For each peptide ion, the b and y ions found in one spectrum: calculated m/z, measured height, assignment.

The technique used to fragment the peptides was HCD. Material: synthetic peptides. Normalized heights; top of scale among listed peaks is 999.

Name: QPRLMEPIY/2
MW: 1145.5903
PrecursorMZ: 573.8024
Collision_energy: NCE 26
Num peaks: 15
182.081 739 y(1)
226.119 20 b(2)
295.165 60 y(2)
378.197 110 b(6)++
392.218 420 y(3)
426.723 659 b(7)++
461.247 30 y(7)++
483.265 270 b(8)++
521.261 30 y(4)
626.344 90 b(5)
755.387 999 b(6)
852.440 100 b(7)
921.486 20 y(7)
965.524 629 b(8)
1018.539 20 y(8)

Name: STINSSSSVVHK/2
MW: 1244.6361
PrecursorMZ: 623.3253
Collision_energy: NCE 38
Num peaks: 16
147.113 120 y(1)
189.087 440 b(2)
284.172 999 y(2)
302.171 40 b(3)
383.240 380 y(3)
415.722 20 y(8)++
416.214 30 b(4)
472.743 20 y(9)++
482.309 80 y(4)
503.246 20 b(5)
569.341 140 y(5)
656.373 220 y(6)
743.405 320 y(7)
830.437 549 y(8)
944.480 739 y(9)
1057.564 150 y(10)

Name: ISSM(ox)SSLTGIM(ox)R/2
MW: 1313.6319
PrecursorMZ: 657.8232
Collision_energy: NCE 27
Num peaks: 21
175.119 90 y(1)
201.123 200 b(2)
288.155 70 b(3)
322.154 180 y(2)
435.238 50 y(3)
492.260 549 y(4)
514.249 180 y(9)++
522.223 70 b(5)
557.765 430 y(10)++
593.308 799 y(5)
601.281 210 y(11)++
609.255 40 b(6)
706.392 440 y(6)
722.339 20 b(7)
793.424 549 y(7)
823.387 20 b(8)
880.456 999 y(8)
1027.491 150 y(9)
1114.523 280 y(10)
1140.527 10 b(11)
1201.555 280 y(11)

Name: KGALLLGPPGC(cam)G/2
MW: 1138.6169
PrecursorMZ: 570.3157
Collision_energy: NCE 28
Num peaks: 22
186.124 10 b(2)
236.070 480 y(2)
257.161 50 b(3)
293.091 40 y(3)
327.221 50 b(7)++
370.245 220 b(4)
375.747 130 b(8)++
390.144 529 y(4)
424.274 50 b(9)++
452.784 50 b(10)++
483.329 440 b(5)
487.197 779 y(5)
532.800 90 b(11)++
544.218 999 y(6)
596.413 989 b(6)
653.434 809 b(7)
657.302 240 y(7)
750.487 450 b(8)
770.387 100 y(8)
847.540 40 b(9)
883.471 20 y(9)
904.561 659 b(10)

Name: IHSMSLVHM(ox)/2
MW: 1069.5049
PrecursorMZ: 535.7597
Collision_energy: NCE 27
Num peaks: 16
251.150 879 b(2)
303.112 400 y(2)
338.182 130 b(3)
402.181 70 y(3)
453.237 140 b(8)++
469.223 20 b(4)
479.218 969 y(8)++
515.265 30 y(4)
556.255 30 b(5)
602.297 90 y(5)
669.339 80 b(6)
733.337 130 y(6)
768.407 160 b(7)
820.369 999 y(7)
905.466 70 b(8)
957.428 20 y(8)

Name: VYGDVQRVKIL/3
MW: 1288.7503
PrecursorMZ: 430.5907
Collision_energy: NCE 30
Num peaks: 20
132.102 150 y(1)
245.186 500 y(2)
263.139 150 b(2)
320.160 20 b(3)
373.281 120 y(3)
378.758 30 y(6)++
409.711 10 b(7)++
428.292 300 y(7)++
435.187 50 b(4)
472.349 20 y(4)
485.806 100 y(8)++
514.317 999 y(9)++
579.835 10 b(10)++
595.848 759 y(10)++
628.450 120 y(5)
756.509 240 y(6)
818.416 190 b(7)
855.577 100 y(7)
970.604 90 y(8)
1027.626 130 y(9)

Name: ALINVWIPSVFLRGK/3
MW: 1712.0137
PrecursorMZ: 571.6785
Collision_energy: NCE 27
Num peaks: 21
185.128 340 b(2)
298.213 60 b(3)
310.698 20 y(5)++
412.255 50 b(4)
452.274 539 y(8)++
473.319 10 y(4)
508.816 170 y(9)++
511.324 60 b(5)
601.856 480 y(10)++
620.388 90 y(5)
651.390 300 y(11)++
697.403 40 b(6)
708.411 669 y(12)++
719.456 30 y(6)
764.954 619 y(13)++
806.488 50 y(7)
810.487 20 b(7)
821.496 10 y(14)++
903.541 999 y(8)
1016.625 120 y(9)
1202.704 90 y(10)

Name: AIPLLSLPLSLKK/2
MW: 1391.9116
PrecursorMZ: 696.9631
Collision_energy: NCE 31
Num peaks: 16
147.113 40 y(1)
185.128 60 b(2)
275.208 40 y(2)
282.181 50 b(3)
388.292 20 y(3)
395.265 70 b(4)
475.324 40 y(4)
499.834 50 y(9)++
556.376 50 y(10)++
604.902 999 y(11)++
685.461 420 y(6)
798.545 140 y(7)
885.577 480 y(8)
998.661 519 y(9)
1111.745 120 y(10)
1208.798 230 y(11)

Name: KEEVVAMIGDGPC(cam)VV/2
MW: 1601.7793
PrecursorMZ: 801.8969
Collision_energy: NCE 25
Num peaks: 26
118.086 40 y(1)
217.155 180 y(2)
258.145 50 b(2)
377.185 30 y(3)
387.187 70 b(3)
474.238 220 y(4)
486.256 290 b(4)
531.260 160 y(5)
565.282 40 b(11)++
585.324 619 b(5)
613.808 40 b(12)++
646.286 60 y(6)
656.361 420 b(6)
693.823 350 b(13)++
703.308 809 y(7)
743.357 330 b(14)++
787.402 739 b(7)
816.392 529 y(8)
900.486 999 b(8)
947.432 210 y(9)
957.507 90 b(9)
1018.470 260 y(10)
1072.534 250 b(10)
1117.538 70 y(11)
1129.556 140 b(11)
1386.639 100 b(13)

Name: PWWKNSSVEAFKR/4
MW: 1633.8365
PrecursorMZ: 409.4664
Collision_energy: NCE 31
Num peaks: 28
175.119 849 y(1)
225.645 160 y(3)++
261.163 390 y(4)++
284.139 759 b(2)
299.660 70 b(4)++
303.214 629 y(2)
325.685 180 y(5)++
356.682 60 b(5)++
375.219 290 y(6)++
389.216 30 y(10)+++
400.198 160 b(6)++
418.735 280 y(7)++
443.714 30 b(7)++
450.282 679 y(3)
451.242 100 y(11)+++
462.251 509 y(8)++
470.219 150 b(3)
493.248 50 b(8)++
513.269 150 y(12)+++
519.272 280 y(9)++
521.319 999 y(4)
583.320 320 y(10)++
650.362 999 y(5)
676.359 120 y(11)++
749.430 220 y(6)
836.462 130 y(7)
923.495 80 y(8)
1037.537 100 y(9)

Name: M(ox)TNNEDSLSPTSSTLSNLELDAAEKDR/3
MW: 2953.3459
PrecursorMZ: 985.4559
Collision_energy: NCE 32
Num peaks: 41
175.119 500 y(1)
249.090 531 b(2)
290.146 159 y(2)
345.182 74 y(6)++
363.133 138 b(3)
418.241 244 y(3)
459.238 64 y(8)++
477.176 128 b(4)
523.759 64 y(9)++
547.283 213 y(4)
580.301 42 y(10)++
606.219 244 b(5)
618.321 330 y(5)
680.839 170 y(12)++
689.358 861 y(6)
721.246 117 b(6)
737.381 74 y(13)++
787.905 117 y(14)++
804.385 563 y(7)
831.421 106 y(15)++
874.937 170 y(16)++
917.469 627 y(8)
925.461 96 y(17)++
973.987 999 y(18)++
1017.503 659 y(19)++
1046.511 808 y(9)
1074.045 181 y(20)++
1117.561 202 y(21)++
1159.595 531 y(10)
1175.074 181 y(22)++
1239.596 74 y(23)++
1273.638 414 y(11)
1296.617 64 y(24)++
1353.639 96 y(25)++
1360.670 882 y(12)
1473.754 255 y(13)
1574.802 149 y(14)
1661.834 149 y(15)
1748.866 96 y(16)
1849.914 53 y(17)
1946.967 117 y(18)

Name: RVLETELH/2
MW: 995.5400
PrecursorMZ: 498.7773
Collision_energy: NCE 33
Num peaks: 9
156.077 999 y(1)
269.161 150 y(2)
369.261 20 b(3)
498.303 70 b(4)
599.351 70 b(5)
628.294 10 y(5)
728.394 729 b(6)
741.378 10 y(6)
841.478 340 b(7)

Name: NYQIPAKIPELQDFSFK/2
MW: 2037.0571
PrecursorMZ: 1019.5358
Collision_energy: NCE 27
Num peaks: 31
147.113 40 y(1)
278.114 130 b(2)
294.181 80 y(2)
381.213 50 y(3)
406.172 869 b(3)
519.256 280 b(4)
528.282 110 y(4)
643.309 60 y(5)
676.366 10 y(11)++
755.899 20 b(13)++
760.411 170 y(13)++
771.367 30 y(6)
815.441 30 b(7)
816.953 100 y(14)++
872.949 20 b(15)++
880.983 60 y(15)++
884.451 30 y(7)
928.525 220 b(8)
962.514 40 y(16)++
1013.494 10 y(8)
1110.547 460 y(9)
1154.620 20 b(10)
1223.631 120 y(10)
1267.704 30 b(11)
1351.726 40 y(11)
1395.763 10 b(12)
1422.763 40 y(12)
1510.790 40 b(13)
1519.816 999 y(13)
1632.900 60 y(14)
1657.858 30 b(14)

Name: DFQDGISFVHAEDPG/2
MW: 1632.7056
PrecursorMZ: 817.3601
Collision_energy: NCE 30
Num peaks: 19
173.092 999 y(2)
263.103 260 b(2)
288.119 210 y(3)
391.161 160 b(3)
506.188 60 b(4)
563.210 140 b(5)
625.258 300 y(6)
676.294 60 b(6)
724.326 100 y(7)
763.326 20 b(7)
871.394 90 y(8)
958.427 360 y(9)
1128.532 150 y(11)
1146.521 40 b(10)
1217.559 20 b(11)
1243.559 180 y(12)
1346.601 90 b(12)
1371.618 30 y(13)
1461.628 160 b(13)